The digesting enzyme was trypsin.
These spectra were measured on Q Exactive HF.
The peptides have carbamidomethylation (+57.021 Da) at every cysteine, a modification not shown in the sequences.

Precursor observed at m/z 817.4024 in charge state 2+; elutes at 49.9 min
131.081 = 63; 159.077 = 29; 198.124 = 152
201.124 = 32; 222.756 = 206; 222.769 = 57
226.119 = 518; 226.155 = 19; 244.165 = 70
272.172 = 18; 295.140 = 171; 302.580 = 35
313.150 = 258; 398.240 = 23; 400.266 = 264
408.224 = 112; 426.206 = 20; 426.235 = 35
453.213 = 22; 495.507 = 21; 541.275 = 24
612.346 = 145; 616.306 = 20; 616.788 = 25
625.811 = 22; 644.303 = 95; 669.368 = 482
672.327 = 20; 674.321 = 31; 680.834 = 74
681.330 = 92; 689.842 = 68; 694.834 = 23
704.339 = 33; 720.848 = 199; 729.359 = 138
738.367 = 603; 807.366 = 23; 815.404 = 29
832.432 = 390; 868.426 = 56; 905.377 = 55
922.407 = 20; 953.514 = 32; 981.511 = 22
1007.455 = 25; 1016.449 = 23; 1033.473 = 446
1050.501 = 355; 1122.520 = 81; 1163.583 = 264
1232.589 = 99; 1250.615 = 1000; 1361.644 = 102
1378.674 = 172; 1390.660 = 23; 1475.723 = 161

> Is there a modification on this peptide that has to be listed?
Yes. What should be reported: dioxidation on W7.

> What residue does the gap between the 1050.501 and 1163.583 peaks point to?
The match is leucine or isoleucine (L/I): gap 113.082, residue mass 113.084.

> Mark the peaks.
1250.62 → y10
738.37 → y12^2
226.12 → int(PQ)
669.37 → y6
1033.47 → y8-NH3
832.43 → y7
1050.50 → y8
400.27 → y3
1163.58 → y9
313.15 → int(PQS)
1378.67 → y11
295.14 → int(PQS-H2O)
1475.72 → y12
198.12 → int(PQ-CO)
612.35 → y5
729.36 → y12-H2O^2
1361.64 → y11-NH3
644.30 → int(PQSIW(+31.99))
681.33 → y11-NH3^2
680.83 → y11-H2O^2
244.17 → y2
689.84 → y11^2
131.08 → a2
426.24 → int(PQSI)
201.12 → int(SI)
159.08 → b2
815.40 → y7-NH3
807.37 → int(PQSIW(+31.99)Y)
625.81 → y10^2
453.21 → b5-H2O
426.21 → int(GPDR)
226.16 → y2-H2O

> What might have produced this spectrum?
SAPQSIW(+31.99)YGPDRPK
Reliability: 90%

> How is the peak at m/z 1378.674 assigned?
m/z 1378.674, ion y11, the last 11 residues (QSIWYGPDRPK), charge 1+.

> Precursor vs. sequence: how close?
Theoretical m/z 817.4021; mass error +0.4 ppm.

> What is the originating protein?
Chlorophyll a-b binding protein, chloroplastic (KK1_041897, A0A151R327), residues 43 to 56.